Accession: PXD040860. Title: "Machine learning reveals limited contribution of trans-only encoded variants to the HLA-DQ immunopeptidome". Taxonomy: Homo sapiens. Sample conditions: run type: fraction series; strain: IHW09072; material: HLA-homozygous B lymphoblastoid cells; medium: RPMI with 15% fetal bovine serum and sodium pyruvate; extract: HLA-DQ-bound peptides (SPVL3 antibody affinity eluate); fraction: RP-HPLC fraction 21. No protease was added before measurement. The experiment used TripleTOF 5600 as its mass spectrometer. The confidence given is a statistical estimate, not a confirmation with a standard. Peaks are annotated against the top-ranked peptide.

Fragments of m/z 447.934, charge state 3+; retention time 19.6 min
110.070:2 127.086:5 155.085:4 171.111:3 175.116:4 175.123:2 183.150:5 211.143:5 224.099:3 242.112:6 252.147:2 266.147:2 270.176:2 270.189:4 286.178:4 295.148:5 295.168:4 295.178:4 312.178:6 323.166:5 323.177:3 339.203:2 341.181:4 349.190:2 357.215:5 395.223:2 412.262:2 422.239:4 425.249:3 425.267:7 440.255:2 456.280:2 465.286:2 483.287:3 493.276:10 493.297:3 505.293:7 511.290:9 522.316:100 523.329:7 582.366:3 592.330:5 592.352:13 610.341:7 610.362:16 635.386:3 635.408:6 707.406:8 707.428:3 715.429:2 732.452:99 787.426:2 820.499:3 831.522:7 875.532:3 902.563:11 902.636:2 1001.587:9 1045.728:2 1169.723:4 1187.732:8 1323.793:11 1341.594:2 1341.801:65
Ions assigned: [(110.070, "imm(H)"), (127.086, "a2"), (175.116, "y1"), (183.150, "internal PL-CO"), (211.143, "internal PL"), (224.099, "b3-H2O"), (242.112, "b3"), (286.178, "internal SVV"), (295.148, "y2-NH3"), (312.178, "y2"), (323.166, "b4-H2O"), (341.181, "b4"), (357.215, "internal SVVA"), (422.239, "b5-H2O"), (425.267, "y3"), (440.255, "b5"), (493.276, "b6-H2O"), (505.293, "y4-NH3"), (511.290, "b6"), (522.316, "y4"), (582.366, "a7"), (592.352, "b7-H2O"), (610.362, "b7"), (635.408, "y5"), (707.406, "b8"), (715.429, "y6-NH3"), (732.452, "y6"), (820.499, "b9"), (831.522, "y7"), (902.563, "y8"), (1169.723, "y11-H2O"), (1187.732, "y11"), (1341.801, "parent")]
Best hit: GPSVVAVPLPLHR
Match probability: 99%
Molecular formula: C62H104N18O15 | Monoisotopic mass: 1340.7929 Da | Bond coverage: 11 of 12 | Protein: Alpha-2-HS-glycoprotein (AHSG, P12763) | Protein's organism: Bos taurus | Order not fixed by the main ion series: G1-P2